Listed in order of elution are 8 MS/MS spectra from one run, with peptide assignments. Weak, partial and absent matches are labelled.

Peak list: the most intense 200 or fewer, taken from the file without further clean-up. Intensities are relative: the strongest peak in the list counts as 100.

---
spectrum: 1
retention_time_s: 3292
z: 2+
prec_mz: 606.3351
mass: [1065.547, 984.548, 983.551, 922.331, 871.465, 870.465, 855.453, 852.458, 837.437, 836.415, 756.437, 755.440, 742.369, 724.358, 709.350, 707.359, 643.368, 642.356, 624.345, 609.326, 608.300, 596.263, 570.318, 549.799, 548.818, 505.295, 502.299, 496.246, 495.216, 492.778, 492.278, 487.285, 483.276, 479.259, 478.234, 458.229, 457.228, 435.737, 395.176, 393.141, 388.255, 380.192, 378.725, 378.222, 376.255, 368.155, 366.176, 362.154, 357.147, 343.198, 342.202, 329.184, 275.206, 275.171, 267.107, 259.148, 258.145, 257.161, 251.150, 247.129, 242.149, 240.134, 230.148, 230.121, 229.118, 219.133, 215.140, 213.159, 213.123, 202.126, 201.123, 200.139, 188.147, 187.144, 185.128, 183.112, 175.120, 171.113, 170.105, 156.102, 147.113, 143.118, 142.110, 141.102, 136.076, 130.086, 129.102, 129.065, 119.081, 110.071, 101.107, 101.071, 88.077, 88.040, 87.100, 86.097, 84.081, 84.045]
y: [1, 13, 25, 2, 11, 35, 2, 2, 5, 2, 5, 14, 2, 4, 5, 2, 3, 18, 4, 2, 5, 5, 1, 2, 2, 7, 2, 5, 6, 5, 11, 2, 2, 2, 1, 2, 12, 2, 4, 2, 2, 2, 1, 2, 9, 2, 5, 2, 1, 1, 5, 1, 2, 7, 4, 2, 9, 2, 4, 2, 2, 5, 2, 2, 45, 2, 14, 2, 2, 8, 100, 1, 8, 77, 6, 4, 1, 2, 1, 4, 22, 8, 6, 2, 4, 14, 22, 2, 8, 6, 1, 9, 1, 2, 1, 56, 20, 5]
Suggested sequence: DIIDIHETKK
Match confidence: high, 99%
Other possibilities: n/a
Source protein: Long-chain-fatty-acid--CoA ligase 4 (FAA4, P47912) | Order taken from the database: none
Fragment annotation: 84.045 Imm-E-H2O, 84.081 Imm-K-NH3, 86.097 Imm-L/I, 87.100 Imm-L/I iso1, 88.040 a1, 101.107 Imm-K, 110.071 Imm-H, 129.102 y1-H2O, 130.086 y1-NH3, 147.113 y1, 201.123 a2, 202.126 a2 iso1, 229.118 b2, 230.121 b2 iso1, 230.148 TK internal, 251.150 IH internal, 267.107 HE internal, 275.206 y2, 342.202 b3, 366.176 DIH internal, 368.155 HET internal, 376.255 y3, 378.222 y6(2+), 378.725 y6(2+) iso1, 380.192 IHE internal, 435.737 y7(2+), 457.228 b4, 458.229 b4 iso1, 479.259 IDIH internal, 483.276 y8-H2O(2+), 487.285 y4-H2O, 492.278 y8(2+), 492.778 y8(2+) iso1, 495.216 DIHE internal, 505.295 y4, 548.818 y9(2+), 570.318 b5, 624.345 y5-H2O, 642.356 y5, 755.440 y6, 756.437 y6 iso1, 836.415 b7, 852.458 y7-H2O, 870.465 y7, 871.465 y7 iso1, 983.551 y8, 984.548 y8 iso1, 1065.547 b9

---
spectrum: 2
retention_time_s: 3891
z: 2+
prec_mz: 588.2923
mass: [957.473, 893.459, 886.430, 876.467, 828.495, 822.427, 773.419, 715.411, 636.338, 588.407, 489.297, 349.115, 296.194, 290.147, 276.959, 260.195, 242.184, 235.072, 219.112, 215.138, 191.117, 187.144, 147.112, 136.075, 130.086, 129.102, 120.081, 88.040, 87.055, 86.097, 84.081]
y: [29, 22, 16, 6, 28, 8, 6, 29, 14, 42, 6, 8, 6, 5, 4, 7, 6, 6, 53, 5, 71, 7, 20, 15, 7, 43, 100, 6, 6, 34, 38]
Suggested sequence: FAASYM(ox)TQIK
Match confidence: high, 99%
Other possibilities: n/a
Source protein: ATP-dependent permease PDR12 (PDR12, Q02785) | Order taken from the database: F1-A2, S4-Y5, T7-Q8
Fragment annotation: 84.081 Imm-K-NH3, 86.097 Imm-L/I, 120.081 Imm-F, 129.102 y1-H2O, 130.086 y1-NH3, 136.075 Imm-Y, 147.112 y1, 191.117 a2, 219.112 b2, 242.184 y2-H2O, 260.195 y2, 290.147 b3, 489.297 y4, 636.338 y5, 822.427 y7-CH4SO, 886.430 y7, 957.473 y8

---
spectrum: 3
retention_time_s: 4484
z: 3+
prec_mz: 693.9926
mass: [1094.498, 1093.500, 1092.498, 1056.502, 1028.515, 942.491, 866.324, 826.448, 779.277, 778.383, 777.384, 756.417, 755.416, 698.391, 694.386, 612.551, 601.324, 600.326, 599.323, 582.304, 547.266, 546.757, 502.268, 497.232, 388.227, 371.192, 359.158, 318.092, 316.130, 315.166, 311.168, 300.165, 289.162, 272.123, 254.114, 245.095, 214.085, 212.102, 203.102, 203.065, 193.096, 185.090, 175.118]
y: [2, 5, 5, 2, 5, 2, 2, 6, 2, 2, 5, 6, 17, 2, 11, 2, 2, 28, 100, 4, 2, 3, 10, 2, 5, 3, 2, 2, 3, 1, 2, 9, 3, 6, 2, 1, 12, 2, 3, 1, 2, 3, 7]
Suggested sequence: TTSVSGPSGYSDDAGVPNVNR
Match confidence: high, 99%
Other possibilities: n/a
Source protein: Protein ECM21 (ECM21, P38167) | Order taken from the database: S3-S11
Fragment annotation: 175.118 y1, 185.090 b2-H2O, 203.065 SD internal, 203.102 b2, 212.102 PN internal, 272.123 b3-H2O, 289.162 y2, 300.165 y5(2+), 311.168 VPN internal, 318.092 SDD internal, 371.192 b4-H2O, 388.227 y3, 502.268 y4, 599.323 y5, 600.326 y5 iso1, 601.324 y5 iso2, 698.391 y6, 755.416 y7, 756.417 y7 iso1, 826.448 y8, 1056.502 y10

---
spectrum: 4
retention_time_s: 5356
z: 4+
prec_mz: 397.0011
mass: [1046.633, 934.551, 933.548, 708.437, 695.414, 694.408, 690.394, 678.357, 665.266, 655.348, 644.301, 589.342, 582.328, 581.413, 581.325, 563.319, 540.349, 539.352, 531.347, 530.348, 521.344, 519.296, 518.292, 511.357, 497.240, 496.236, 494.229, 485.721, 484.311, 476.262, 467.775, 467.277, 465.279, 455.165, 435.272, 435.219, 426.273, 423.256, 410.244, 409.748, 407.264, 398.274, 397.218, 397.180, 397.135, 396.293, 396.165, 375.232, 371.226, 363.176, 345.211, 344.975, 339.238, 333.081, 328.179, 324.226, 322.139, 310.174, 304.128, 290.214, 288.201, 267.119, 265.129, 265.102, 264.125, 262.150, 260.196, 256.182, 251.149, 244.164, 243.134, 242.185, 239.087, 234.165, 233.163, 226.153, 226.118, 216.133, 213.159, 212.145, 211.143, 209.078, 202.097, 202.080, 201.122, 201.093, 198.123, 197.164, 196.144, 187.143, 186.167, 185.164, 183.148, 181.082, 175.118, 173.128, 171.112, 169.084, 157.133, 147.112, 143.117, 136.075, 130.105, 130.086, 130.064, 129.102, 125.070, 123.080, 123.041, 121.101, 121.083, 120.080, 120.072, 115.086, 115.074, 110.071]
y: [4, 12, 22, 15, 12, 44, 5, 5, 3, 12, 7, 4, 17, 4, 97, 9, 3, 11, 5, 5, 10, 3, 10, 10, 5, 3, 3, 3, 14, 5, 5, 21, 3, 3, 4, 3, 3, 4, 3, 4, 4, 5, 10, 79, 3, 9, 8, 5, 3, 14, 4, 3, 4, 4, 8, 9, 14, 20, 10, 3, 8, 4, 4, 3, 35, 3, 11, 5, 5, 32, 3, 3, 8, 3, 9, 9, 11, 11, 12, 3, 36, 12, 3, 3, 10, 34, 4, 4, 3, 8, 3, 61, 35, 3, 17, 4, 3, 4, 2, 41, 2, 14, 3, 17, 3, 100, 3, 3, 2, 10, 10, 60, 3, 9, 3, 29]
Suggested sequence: ISKPIIPQHILTPK
Match confidence: high, 99%
Other possibilities: n/a
Source protein: Nuclear fusion protein FUS1 (FUS1, P11710) | Order taken from the database: I1-S2, K3-P4, P7-Q8, H9-L11
Fragment annotation: 110.071 Imm-H, 129.102 y1-H2O, 130.086 y1-NH3, 130.105 y1-H2O iso1, 147.112 y1, 173.128 a2, 201.122 b2, 226.153 y2-H2O, 244.164 y2, 345.211 y3, 398.274 a4, 409.748 y7-H2O(2+), 426.273 b4, 467.277 y8(2+), 467.775 y8(2+) iso1, 511.357 a5, 521.344 b5-H2O, 539.352 b5, 708.437 y6, 933.548 y8, 934.551 y8 iso1, 1046.633 y9
Another precursor seems to contribute: KLELINSMHETIR, 4+, precursor 396.72. Ions: 175.118 y1, 242.185 b2, 288.201 y2, 371.226 b3, 484.311 b4, 518.292 y4, 655.348 y5

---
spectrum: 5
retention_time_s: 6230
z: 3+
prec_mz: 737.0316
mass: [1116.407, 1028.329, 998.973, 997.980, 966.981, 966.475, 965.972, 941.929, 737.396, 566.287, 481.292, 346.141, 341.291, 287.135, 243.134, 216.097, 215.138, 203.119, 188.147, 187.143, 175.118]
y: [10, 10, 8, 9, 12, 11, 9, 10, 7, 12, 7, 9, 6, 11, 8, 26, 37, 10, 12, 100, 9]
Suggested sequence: TILTVM(ox)RPDIENEDEYVR
Match confidence: low, 60%
Other possibilities: other (low, 40%)
Fragment annotation: 175.118 y1, 187.143 a2, 188.147 a2 iso1, 215.138 b2, 243.134 IE internal, 566.287 y4, 997.980 y16(2+)

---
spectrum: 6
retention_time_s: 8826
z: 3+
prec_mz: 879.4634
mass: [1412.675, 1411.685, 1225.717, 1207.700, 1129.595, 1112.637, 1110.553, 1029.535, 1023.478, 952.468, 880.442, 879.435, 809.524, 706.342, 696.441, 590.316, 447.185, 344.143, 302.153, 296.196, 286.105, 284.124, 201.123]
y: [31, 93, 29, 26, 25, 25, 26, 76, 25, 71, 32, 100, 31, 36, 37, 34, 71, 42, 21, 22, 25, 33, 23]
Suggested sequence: KAINAVVISESLPGFSAGETSGFLNK
Match confidence: low, 60%
Other possibilities: other (low, 40%)
Fragment annotation: 201.123 IS internal, 296.196 b3-NH3, 696.441 b7, 706.342 y14(2+), 809.524 b8, 952.468 y9, 1110.553 y11, 1112.637 b11, 1207.700 b12-H2O, 1225.717 b12, 1411.685 y14

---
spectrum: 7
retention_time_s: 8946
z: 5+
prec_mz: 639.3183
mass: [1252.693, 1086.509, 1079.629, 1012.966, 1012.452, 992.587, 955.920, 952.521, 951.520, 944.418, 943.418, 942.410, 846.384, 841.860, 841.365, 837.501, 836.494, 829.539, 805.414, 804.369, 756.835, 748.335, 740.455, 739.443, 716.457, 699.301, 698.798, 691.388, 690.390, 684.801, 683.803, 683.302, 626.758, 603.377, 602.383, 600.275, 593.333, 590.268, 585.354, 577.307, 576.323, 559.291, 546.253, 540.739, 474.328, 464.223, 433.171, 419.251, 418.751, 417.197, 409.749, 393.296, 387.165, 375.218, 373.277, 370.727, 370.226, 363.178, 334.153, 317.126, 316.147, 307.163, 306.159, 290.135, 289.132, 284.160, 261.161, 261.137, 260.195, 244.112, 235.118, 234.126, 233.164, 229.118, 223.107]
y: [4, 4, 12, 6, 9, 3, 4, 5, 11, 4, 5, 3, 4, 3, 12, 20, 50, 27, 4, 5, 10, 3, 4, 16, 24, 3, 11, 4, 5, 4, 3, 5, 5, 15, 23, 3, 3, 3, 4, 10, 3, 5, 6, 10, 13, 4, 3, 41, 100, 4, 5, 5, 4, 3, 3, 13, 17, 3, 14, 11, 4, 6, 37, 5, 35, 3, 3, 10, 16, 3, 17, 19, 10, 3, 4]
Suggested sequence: WFLSERPPNC(mmts)HVADLETSLDPHQTLLK
Match confidence: fairly high, 90%
Other possibilities: n/a
Source protein: Inositol phosphorylceramide synthase catalytic subunit AUR1 (AUR1, P36107) | Order taken from the database: W1-F2, L3-V12, D14-E16, S18-L19, L26-K27
Fragment annotation: 229.118 DL internal, 235.118 PH internal, 260.195 y2, 306.159 a2, 307.163 a2 iso1, 316.147 b2-H2O, 334.153 b2, 363.178 PHQ internal, 370.226 y6(2+), 370.727 y6(2+) iso1, 373.277 y3, 409.749 y7-H2O(2+), 417.197 TSLD internal, 418.751 y7(2+), 419.251 y7(2+) iso1, 464.223 PHQT internal, 474.328 y4, 576.323 y10(2+), 577.307 PHQTL internal, 585.354 y5-NH3, 602.383 y5, 690.390 PHQTLL internal, 691.388 PHQTLL internal iso1, 698.798 b11-NH3(2+), 699.301 b11-NH3(2+) iso1, 739.443 y6, 748.335 b12-NH3(2+), 756.835 b12(2+), 805.414 y14(2+), 836.494 y7, 837.501 y7 iso1, 841.365 b14-NH3(2+), 841.860 b14-NH3(2+) iso1, 951.520 y8, 952.521 y8 iso1, 1012.452 b17-H2O(2+), 1252.693 y11

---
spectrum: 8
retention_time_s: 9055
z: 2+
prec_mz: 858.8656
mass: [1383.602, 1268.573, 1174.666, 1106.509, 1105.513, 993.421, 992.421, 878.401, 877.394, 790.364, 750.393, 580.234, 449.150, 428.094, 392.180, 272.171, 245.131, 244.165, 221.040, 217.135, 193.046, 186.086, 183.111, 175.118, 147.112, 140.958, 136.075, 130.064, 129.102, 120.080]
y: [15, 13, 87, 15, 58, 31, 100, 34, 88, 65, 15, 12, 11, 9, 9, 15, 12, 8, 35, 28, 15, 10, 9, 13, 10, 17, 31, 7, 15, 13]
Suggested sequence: C(mmts)ALDYLDSPLC(mmts)QQR
Match confidence: high, 99%
Other possibilities: n/a
Source protein: 1,3-beta-glucan synthase component FKS1 (FKS1, P38631) | Order taken from the database: C1-A2, P9-L10, C11-Q13
Fragment annotation: 136.075 Imm-Y, 175.118 y1, 193.046 a2, 221.040 b2, 392.180 LDY internal, 449.150 b4, 580.234 y4, 790.364 y6, 877.394 y7, 878.401 y7 iso1, 992.421 y8, 993.421 y8 iso1, 1105.513 y9, 1106.509 y9 iso1, 1268.573 y10, 1383.602 y11

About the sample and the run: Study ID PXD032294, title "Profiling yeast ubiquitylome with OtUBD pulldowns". This one is from Saccharomyces cerevisiae. Experimental condition: material: whole cell lysate, affinity pulldown eluate; medium: YPD; time: mid-exponential phase. Digestion of the proteins employed trypsin. Instrument: Q Exactive.